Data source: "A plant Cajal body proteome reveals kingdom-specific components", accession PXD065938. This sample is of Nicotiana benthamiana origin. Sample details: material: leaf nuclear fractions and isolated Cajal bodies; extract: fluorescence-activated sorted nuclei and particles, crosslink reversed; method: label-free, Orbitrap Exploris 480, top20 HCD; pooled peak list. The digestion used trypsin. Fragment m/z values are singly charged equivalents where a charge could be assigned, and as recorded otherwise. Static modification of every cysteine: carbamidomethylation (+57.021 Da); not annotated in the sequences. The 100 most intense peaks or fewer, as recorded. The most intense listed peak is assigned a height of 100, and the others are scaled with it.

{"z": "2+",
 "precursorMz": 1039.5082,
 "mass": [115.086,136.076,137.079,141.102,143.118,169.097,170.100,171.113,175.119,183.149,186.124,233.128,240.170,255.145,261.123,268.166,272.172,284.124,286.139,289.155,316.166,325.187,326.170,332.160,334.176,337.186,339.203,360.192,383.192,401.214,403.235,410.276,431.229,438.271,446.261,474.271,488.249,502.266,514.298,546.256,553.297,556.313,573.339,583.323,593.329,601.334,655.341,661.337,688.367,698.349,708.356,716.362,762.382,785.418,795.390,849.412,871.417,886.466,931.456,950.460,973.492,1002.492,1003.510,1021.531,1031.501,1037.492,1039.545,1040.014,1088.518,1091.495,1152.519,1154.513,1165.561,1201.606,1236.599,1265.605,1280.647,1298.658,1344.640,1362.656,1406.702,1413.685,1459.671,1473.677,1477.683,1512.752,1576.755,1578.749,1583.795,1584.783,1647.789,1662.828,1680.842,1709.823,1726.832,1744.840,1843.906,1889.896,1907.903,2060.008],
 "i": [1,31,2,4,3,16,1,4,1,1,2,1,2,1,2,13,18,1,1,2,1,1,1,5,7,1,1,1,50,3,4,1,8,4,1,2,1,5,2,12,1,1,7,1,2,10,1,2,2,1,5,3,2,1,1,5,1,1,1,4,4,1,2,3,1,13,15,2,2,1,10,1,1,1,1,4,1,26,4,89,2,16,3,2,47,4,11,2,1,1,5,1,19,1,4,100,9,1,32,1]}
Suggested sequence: GIYPAVDPLDSTSTM(+15.99)LQ(+0.98)PR [99%]
PTMs: oxidation on M15 and deamidation on Q17
Elemental formula: C90H144N22O32S
Share of listed intensity explained: 89%
Residues whose order the peaks leave open: G1-I2
Ions assigned:
y1 175.119
y2 272.172
y3 401.214
y4 514.298
y5 661.337
y6 762.382
y7 849.412
y8 950.460
y9 1037.492
y10 1152.519
y11 1265.605
y12 1362.656
y13 1477.683
y14 1576.755
y15 1647.789
y16 1744.840
y17 1907.903
b2 171.113
b3 334.176
b4 431.229
b5 502.266
b6 601.334
b7 716.362
y2-NH3 255.145
y7-CH4SO 785.418
y8-CH4SO 886.466
y9-CH4SO 973.492
y10-CH4SO 1088.518
y11-CH4SO 1201.606
y12-CH4SO 1298.658
y12-H2O 1344.640
y13-CH4SO 1413.685
y13-H2O 1459.671
y14-CH4SO 1512.752
y15-CH4SO 1583.795
y16-CH4SO 1680.842
y16-H2O 1726.832
y17-CH4SO 1843.906
y17-H2O 1889.896
y18-NH3++ 1002.492
b3-H2O 316.166
b6-H2O 583.323
b7-H2O 698.349
a2 143.118
a4 403.235
a5 474.271
a6 573.339
a7 688.367
int PA-CO 141.102
int PA 169.097
int YP-CO 233.128
int YP 261.123
int PAV 268.166
int AVD 286.139
int DPL 326.170
int YPA 332.160
int PAVD 383.192
int PAVDPL 593.329
immonium Y 136.076
immonium Y M+1 137.079
int PA M+1 170.100